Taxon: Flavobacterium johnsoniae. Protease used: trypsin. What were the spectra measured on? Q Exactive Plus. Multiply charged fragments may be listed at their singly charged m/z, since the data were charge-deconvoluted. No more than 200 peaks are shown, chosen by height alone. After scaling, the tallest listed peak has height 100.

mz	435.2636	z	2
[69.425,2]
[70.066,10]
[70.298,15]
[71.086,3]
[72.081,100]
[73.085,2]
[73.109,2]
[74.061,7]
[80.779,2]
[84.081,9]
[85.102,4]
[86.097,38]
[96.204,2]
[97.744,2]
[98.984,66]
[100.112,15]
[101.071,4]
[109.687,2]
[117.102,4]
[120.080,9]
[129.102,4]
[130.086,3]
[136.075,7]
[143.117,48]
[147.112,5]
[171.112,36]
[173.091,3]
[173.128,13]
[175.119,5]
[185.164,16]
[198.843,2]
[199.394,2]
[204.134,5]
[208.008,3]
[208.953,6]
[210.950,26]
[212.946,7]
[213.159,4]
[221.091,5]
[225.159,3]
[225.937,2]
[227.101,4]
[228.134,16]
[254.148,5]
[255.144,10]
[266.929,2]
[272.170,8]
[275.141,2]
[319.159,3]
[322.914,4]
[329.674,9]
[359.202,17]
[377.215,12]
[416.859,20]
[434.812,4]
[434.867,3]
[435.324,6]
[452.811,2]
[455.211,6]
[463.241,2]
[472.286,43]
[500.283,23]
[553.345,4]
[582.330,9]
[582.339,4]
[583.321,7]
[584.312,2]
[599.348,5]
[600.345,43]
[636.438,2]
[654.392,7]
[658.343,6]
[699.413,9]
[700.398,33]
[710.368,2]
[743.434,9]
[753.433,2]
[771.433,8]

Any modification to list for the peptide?
The answer is no.

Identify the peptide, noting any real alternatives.
- GLVQISPR | 0.99

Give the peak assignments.
70.066 imm(P) | 72.081 imm(V) | 73.085 imm(V) M+1 | 86.097 imm(L/I) | 101.071 imm(Q) | 143.117 a2+ | 171.112 b2+ | 175.119 y1+ | 185.164 LV-CO internal | 213.159 LV internal | 228.134 y4-NH3++ | 255.144 y2-NH3+ | 272.170 y2+ | 359.202 y3+ | 472.286 y4+ | 582.339 y5-H2O+ | 583.321 y5-NH3+ | 600.345 y5+ | 699.413 y6+

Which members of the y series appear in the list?
y1, y2, y3, y4, y5 and y6.